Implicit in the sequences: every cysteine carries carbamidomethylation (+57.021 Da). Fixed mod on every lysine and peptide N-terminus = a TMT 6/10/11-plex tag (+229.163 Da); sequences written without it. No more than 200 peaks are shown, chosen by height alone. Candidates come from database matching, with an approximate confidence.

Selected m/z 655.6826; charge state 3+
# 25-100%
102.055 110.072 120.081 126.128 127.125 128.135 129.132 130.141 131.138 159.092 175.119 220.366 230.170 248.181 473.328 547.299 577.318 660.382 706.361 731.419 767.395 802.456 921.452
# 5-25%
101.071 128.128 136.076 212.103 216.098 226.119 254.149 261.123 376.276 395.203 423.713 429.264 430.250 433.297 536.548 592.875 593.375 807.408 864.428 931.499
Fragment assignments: [(175.12, "y1"), (547.30, "y4"), (660.38, "y5"), (731.42, "y6"), (802.46, "y7"), (931.50, "y8"), (430.25, "b2"), (577.32, "b3"), (706.36, "b4"), (807.41, "b5"), (864.43, "b6"), (921.45, "b7"), (216.10, "int TGG"), (102.06, "imm(E)"), (120.08, "imm(F)"), (159.09, "imm(W)"), (230.17, "tag ion"), (126.13, "reporter"), (127.13, "reporter"), (128.13, "reporter"), (128.14, "reporter"), (129.13, "reporter"), (130.14, "reporter"), (131.14, "reporter")]
Hits:
#1 EAFETGGLEAALSWVR (0.99)
Modified residues: only the fixed ones; Chemical formula: C86[13C]4H138N21[15N]O27; Monoisotopic mass: 1964.0206 Da; Precursor mass error: +2.7 ppm; Bond coverage: 12 of 15; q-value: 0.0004; Protein: Immunity-related GTPase family Q protein (IRGQ, Q8WZA9); Neutral mass: 1964.026 Da; Residues the ladder does not order: E1-A2, S13-V15

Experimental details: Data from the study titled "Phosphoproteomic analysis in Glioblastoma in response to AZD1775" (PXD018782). The sample was sourced from Homo sapiens. The protease used was trypsin. Fragmentation by HCD.